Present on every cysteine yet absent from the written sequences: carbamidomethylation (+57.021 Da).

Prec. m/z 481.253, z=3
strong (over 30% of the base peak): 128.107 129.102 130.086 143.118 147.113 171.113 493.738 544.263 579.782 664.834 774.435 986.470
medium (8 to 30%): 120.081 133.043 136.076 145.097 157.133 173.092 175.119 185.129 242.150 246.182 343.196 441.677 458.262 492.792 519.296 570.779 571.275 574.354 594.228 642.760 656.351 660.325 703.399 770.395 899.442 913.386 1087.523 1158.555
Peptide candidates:
  LGIATSENHCLVK (0.99)
Mods: only the fixed ones
Elemental formula: C61H104N18O20S
Calculated mass: 1440.7395 Da
Matched intensity: 75%
Observed mass: 1440.737 Da
Residues the ladder does not order: C10-L11
Peak identities:
a(2)	143.118
y(1)-H2O	129.102
b(2)	171.113
y(1)	147.113
y(10)++	579.782
y(9)++	544.263
y(8)	986.470
y(1)-NH3	130.086
y(8)++	493.738
y(12)++	664.834
y(9)	1087.523
internal AT	173.092
y(10)	1158.555
y(6)	770.395
y(7)	899.442
y(2)	246.182
imm C(cam)	133.043
internal GIA	242.150
y(4)	519.296
y(5)	656.351
y(10)-H2O++	570.779
internal AT-CO	145.097
internal IA-CO	157.133
internal GIAT	343.196
internal IA	185.129

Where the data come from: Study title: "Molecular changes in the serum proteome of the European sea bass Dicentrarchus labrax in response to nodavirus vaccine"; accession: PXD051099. Species sampled: Dicentrarchus labrax. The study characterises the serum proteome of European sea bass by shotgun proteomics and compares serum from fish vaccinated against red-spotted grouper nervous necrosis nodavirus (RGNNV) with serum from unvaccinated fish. Sample conditions: material: blood serum. The enzyme used for digestion was trypsin. The data come from Orbitrap Exploris 480.